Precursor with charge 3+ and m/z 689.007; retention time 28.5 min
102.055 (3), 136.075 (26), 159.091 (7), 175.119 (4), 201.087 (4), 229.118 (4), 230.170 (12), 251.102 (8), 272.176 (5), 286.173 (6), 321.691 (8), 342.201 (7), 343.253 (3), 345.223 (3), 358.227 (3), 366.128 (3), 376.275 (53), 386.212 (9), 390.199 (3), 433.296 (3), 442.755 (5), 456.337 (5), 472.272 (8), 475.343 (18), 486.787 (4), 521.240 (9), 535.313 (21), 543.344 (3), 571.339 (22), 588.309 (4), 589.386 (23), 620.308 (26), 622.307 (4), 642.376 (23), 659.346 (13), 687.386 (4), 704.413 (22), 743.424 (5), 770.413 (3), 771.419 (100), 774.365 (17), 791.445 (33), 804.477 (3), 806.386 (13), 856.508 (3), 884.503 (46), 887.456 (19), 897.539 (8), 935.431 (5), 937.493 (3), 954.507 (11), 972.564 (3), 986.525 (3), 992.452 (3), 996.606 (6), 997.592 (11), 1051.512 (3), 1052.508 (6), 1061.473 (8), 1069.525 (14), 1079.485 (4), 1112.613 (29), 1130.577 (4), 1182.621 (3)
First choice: [+229.1629]-C[+57.0215]MVWEGSVLDANEGIR
Assignment confidence: very high, 99%
Elemental formula: C85[13C]4H142N23[15N]O28S2; Theoretical neutral mass: 2063.9971 Da; Intensity explained: 19%; Bonds covered: 12 of 15; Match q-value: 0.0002; Protein: Citrate synthase (CTHT_0010810, G0S0Q0); Measured neutral mass: 2063.999 Da
Annotated peaks: immonium E at 102.06, immonium W at 159.09, y1 at 175.12, whole tag at 230.17, y3 at 345.22, b1 at 390.20, b2 at 521.24, y5 at 588.31, b3 at 620.31, y6 at 659.35, b4 at 806.39, y8 at 887.46, b5 at 935.43, y9 at 986.53, b6 at 992.45, b7-H2O at 1061.47, b7 at 1079.49, y11 at 1130.58

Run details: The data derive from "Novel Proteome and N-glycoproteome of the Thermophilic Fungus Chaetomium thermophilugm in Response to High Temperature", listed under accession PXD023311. Sample origin: Thermochaetoides thermophila. Experimental condition: strain: CGMCC 3.17990; material: mycelium; medium: CCM medium; time: 3 days growth; temperature: 30, 50 and 55 °C mixed in one TMT set; fraction: 14. Proteins were subjected to digestion with trypsin. Precursors were fragmented using HCD; instrument: Q Exactive Plus.